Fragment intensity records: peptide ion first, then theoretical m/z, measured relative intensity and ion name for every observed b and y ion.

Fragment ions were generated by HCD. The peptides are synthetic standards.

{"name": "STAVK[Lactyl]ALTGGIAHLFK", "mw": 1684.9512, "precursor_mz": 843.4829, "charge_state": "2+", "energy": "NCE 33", "masses": [1497.879,1426.842,1392.785,1327.773,1279.700,1127.657,1056.620,943.536,844.477,842.488,785.467,770.430,743.430,728.445,713.924,664.390,630.346,615.361,559.309,544.324,472.272,407.265,359.193,294.181,260.124,189.087,147.113], "heights": [4,6,3,57,3,100,63,65,2,50,15,1,3,3,2,8,12,22,10,25,5,10,24,15,47,6,8], "ann": ["y14+","y13+","b14+","y12+","b13+","y11+","y10+","y9+","b8+","y8+","y7+","b15++","b7+","y6+","y13++","y12++","b6+","y5+","b5+","y4+","y9++","y3+","b4+","y2+","b3+","b2+","y1+"]}

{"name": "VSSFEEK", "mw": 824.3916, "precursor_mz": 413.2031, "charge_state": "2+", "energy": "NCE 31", "masses": [726.330,639.298,552.266,550.251,421.208,405.198,363.669,320.153,276.637,276.155,274.140,187.108,147.113], "heights": [100,60,13,1,1,12,1,1,1,27,1,27,10], "ann": ["y6+","y5+","y4+","b5+","b4+","y3+","y6++","y5++","y4++","y2+","b3+","b2+","y1+"]}

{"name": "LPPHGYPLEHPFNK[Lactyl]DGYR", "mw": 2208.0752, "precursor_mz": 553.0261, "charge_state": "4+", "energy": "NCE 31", "masses": [1544.749,1205.570,1068.511,971.458,951.450,882.921,854.410,850.433,824.390,772.878,762.393,750.375,724.352,710.347,699.338,666.987,634.636,603.289,567.291,534.759,510.231,502.764,502.277,395.204,381.198,338.182,251.642,223.132,211.144,175.119], "heights": [8,1,39,9,8,15,9,16,2,46,2,11,38,10,38,12,31,18,34,77,37,5,19,45,5,7,4,1,29,100], "ann": ["y12+","y9+","y8+","y7+","y15++","y14++","y13++","b14++","y6+","y12++","b7+","b13++","y11++","y5+","y17+++","y16+++","y15+++","y9++","b14+++","y8++","y4+","b9++","b5+","y3+","b10+++","y2+","b5++","b4++","b2+","y1+"]}

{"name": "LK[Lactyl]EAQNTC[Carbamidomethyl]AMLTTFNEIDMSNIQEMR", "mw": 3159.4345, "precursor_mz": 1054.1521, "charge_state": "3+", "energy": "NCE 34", "masses": [1727.773,1626.725,1479.657,1365.614,1260.055,1236.571,1203.034,1123.487,1008.460,877.420,857.436,790.388,676.345,642.346,563.261,514.287,443.250,435.202,429.222,378.698,314.207,306.159,175.119], "heights": [9,16,23,19,15,52,7,100,51,55,11,26,14,9,31,7,29,19,16,9,40,31,32], "ann": ["y14+","y13+","y12+","y11+","y21++","y10+","y20++","y9+","y8+","y7+","b7+","y6+","y5+","b5+","y4+","b4+","b3+","y3+","b7++","b6++","b2+","y2+","y1+"]}

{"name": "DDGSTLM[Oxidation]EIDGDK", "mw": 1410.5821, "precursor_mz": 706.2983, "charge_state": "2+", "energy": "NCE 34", "masses": [1037.482,936.434,823.350,676.315,547.272,468.721,434.188,319.161,288.083,262.140,231.061,147.113], "heights": [40,51,100,45,31,18,79,58,55,19,69,52], "ann": ["y9+","y8+","y7+","y6+","y5+","y8++","y4+","y3+","b3+","y2+","b2+","y1+"]}

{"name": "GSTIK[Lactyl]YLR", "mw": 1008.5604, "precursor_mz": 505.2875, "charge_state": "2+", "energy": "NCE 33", "masses": [865.514,764.466,651.382,451.266,433.261,382.737,359.193,326.195,288.203,246.108,175.119,145.061], "heights": [17,35,100,41,1,8,1,5,11,4,16,5], "ann": ["y6+","y5+","y4+","y3+","y6++","y5++","b4+","y4++","y2+","b3+","y1+","b2+"]}